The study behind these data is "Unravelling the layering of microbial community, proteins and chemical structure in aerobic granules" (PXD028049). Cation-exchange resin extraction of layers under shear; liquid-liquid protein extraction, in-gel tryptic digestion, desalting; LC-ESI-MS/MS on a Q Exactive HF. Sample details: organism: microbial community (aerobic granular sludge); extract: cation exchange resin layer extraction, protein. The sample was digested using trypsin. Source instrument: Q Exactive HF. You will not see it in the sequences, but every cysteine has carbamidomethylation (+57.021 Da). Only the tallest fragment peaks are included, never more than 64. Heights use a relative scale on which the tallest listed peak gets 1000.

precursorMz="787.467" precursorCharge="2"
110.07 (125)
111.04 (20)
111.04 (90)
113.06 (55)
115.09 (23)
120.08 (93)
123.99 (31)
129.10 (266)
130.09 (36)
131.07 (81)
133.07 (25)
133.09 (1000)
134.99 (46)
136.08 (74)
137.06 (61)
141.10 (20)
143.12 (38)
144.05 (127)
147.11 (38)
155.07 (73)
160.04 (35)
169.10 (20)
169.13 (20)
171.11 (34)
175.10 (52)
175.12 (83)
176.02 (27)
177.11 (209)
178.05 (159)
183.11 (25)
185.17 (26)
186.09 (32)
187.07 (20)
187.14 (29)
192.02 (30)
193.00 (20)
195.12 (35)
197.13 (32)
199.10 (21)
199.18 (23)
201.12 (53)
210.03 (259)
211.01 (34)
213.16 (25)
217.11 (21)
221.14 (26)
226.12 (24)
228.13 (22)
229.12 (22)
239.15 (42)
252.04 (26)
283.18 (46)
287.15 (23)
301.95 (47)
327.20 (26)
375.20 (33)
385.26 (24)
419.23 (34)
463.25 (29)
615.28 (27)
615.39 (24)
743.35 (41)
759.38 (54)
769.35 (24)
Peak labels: no assignments
Proposed peptide: no confident match
Neutral mass: 1572.919 Da